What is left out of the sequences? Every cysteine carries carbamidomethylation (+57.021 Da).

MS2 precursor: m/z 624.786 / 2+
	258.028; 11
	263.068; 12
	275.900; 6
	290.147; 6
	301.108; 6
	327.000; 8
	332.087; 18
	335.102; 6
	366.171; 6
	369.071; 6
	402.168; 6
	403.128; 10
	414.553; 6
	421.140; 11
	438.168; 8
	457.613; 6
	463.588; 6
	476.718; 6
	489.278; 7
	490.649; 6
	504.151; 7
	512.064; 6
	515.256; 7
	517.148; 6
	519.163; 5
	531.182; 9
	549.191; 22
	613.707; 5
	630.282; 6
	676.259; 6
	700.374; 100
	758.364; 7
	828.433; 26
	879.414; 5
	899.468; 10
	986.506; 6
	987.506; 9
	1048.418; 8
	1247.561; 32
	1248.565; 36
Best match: M(+15.99)DSAQPNTAAAR
ID confidence: 90%
PTMs: oxidation on M1 | Monoisotopic mass: 1247.5564 Da | Bond coverage: 5 of 11 | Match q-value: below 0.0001 | Protein: DUF962 domain-containing protein (CCNA_03266, A0A0H3CEF9) | Residues: 1-12 | Organism: Caulobacter vibrioides | Measured neutral mass: 1247.557 Da
Peak annotations:
700.37	y7
1248.57	precursor
828.43	y8
549.19	b5
332.09	b3-H2O
263.07	b2
421.14	b4
899.47	y9
403.13	b4-H2O
531.18	b5-H2O
489.28	y5
986.51	y10

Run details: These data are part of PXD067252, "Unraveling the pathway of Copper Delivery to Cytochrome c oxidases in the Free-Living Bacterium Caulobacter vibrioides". In terms of species, the sample is from Caulobacter vibrioides NA1000. Digestion enzyme: trypsin. The mass spectrometer was timsTOF Pro.